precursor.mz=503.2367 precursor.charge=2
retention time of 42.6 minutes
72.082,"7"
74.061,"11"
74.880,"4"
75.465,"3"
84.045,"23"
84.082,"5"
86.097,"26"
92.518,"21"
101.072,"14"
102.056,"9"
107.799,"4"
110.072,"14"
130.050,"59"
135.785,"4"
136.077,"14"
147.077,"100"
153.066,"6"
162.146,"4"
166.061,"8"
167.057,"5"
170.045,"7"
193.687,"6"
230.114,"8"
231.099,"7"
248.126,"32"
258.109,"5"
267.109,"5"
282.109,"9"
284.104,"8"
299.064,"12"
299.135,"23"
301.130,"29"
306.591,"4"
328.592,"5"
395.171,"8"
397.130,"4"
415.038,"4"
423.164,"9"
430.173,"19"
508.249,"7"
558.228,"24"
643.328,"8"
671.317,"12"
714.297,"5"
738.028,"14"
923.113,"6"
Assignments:
147.077 → y1 +Q
248.126 → y2 +T
301.130 → b2 +YH
430.173 → b3 +E
558.228 → b4 +Q
671.317 → b5 +L
130.050 → y1-NH3
230.114 → y2-H2O
231.099 → y2-NH3
258.109 → int EQ
267.109 → int HE
395.171 → int HEQ
74.061 → imm T
84.045 → imm E-H2O
86.097 → imm L/I
101.072 → imm Q
102.056 → imm E
110.072 → imm H
136.077 → imm Y
Possible identities:
1. YHEQLSTQ [99%]
Mods: none
Chemical formula: C43H64N12O16
Bonds covered: 6 of 7
Cleavage: one end was not made by the enzyme
Order not shown by the fragments: Y1-H2

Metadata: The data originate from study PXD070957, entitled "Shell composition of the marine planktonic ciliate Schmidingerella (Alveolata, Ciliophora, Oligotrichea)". About 500–700 shells per sample digested in TEAB with proteinase K plus trypsin, proteinase K alone, or elastase; C18 tip cleanup; nanoUHPLC on an Aurora C18 column; Q Exactive HCD data-dependent acquisition at three scan ranges. Recorded for this sample: organism: Schmidingerella; strain: SPMC 176; material: shells; medium: artificial seawater with f/2 medium, fed Heterocapsa triquetra and Isochrysis galbana; extract: proteinase K then trypsin digest. For digestion, trypsin was used. Acquired on Q Exactive with HCD.